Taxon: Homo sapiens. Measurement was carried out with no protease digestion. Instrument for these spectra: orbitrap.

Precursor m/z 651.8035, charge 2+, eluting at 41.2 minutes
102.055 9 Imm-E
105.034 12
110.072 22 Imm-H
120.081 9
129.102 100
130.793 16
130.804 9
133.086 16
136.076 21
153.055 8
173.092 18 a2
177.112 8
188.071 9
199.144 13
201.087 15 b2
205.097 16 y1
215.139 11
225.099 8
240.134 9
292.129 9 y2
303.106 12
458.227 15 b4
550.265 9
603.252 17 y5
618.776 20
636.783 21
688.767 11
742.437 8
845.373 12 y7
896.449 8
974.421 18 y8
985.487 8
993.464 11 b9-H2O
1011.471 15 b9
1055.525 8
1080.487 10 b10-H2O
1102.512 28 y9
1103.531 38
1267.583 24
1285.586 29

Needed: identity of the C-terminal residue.
Tryptophan, W.

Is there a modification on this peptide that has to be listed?
No, there is none to report.

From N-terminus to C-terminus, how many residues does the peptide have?
11 residues.

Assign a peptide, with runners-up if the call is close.
#1 AEKELESHSSW, secure, 99%

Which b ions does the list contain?
b2, b4 and b9.

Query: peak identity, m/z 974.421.
Peak at m/z 974.421, assigned y8: the last 8 residues (ELESHSSW), charge 1+.